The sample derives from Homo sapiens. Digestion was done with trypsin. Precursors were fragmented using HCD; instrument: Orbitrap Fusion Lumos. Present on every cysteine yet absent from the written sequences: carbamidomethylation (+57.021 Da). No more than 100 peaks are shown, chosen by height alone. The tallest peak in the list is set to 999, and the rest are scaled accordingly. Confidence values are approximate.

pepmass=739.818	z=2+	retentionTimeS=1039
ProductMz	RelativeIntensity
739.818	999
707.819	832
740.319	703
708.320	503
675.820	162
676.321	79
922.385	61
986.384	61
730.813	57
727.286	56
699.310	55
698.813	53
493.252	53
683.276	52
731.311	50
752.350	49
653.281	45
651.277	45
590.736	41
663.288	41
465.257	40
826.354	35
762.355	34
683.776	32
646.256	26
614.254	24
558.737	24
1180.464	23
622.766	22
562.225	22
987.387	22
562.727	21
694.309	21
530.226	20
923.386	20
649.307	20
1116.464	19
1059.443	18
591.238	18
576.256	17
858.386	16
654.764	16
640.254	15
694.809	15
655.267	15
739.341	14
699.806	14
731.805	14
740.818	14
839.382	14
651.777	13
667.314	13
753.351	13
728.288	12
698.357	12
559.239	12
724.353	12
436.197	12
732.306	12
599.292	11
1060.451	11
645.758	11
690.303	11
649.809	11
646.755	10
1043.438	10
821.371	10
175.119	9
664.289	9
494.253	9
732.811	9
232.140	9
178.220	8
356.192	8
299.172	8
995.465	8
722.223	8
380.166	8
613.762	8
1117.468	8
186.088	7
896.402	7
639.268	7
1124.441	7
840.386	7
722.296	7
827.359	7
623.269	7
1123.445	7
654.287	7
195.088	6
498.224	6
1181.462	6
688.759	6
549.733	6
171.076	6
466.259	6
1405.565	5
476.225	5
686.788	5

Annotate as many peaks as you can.
y1 (175.119), y2 (232.140), y4 (436.197), y6 (640.254), y7 (727.286), y8 (826.354), y9 (986.384), y10 (1123.445), y10^2 (562.225), y11 (1180.464), y11^2 (590.736), y12^2 (654.764), y13^2 (683.276), b3 (299.172), b4 (356.192), b5 (493.252), b6 (653.281), b7 (752.350), b8 (839.382), b9 (896.402), b10 (1043.438), y6-CH4SO (576.256), y7-CH4SO (663.288), y8-CH4SO (762.355), y9-CH4SO (922.385), y10-CH4SO (1059.443), y10-CH4SO^2 (530.226), y11-CH4SO (1116.464), y11-CH4SO^2 (558.737), y12-CH4SO^2 (622.766), y12-H2O^2 (645.758), y12-NH3^2 (646.256), y13-CH4SO^2 (651.277), b5-NH3 (476.225), b8-H2O (821.371), a5 (465.257), a7 (724.353), precursor-CH4SO^2 (707.819), precursor-H2O^2 (730.813), precursor^2 (739.818), internal GQGH (380.166), a5 13C (466.259), b5 13C (494.253), y11-CH4SO^2 13C (559.239), y10^2 13C (562.727), y11^2 13C (591.238), y12-CH4SO^2 13C (623.269), y12-NH3^2 13C (646.755), y13-CH4SO^2 13C (651.777), b6 13C (654.287), y12^2 13C (655.267), y7-CH4SO 13C (664.289), y13^2 13C (683.776), precursor-CH4SO^2 13C (708.320), y7 13C (728.288), precursor-H2O^2 13C (731.311), precursor^2 13C (740.319), precursor^2 13C2 (740.818), b7 13C (753.351), y8 13C (827.359), b8 13C (840.386), y9-CH4SO 13C (923.386), y9 13C (987.387), y10-CH4SO 13C (1060.451), y11-CH4SO 13C (1117.468), y10 13C (1124.441), y11 13C (1181.462)

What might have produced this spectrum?
IGQGHCVSGM[+15.9949]GM[+15.9949]GR, probability 99%

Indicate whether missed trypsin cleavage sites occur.
No site was missed.

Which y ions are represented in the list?
y1, y2, y4, y6, y7, y8, y9, y10, y11, y12 and y13.

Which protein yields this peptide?
Fibrillin-1 (FBN1, P35555), residues 2681 to 2694.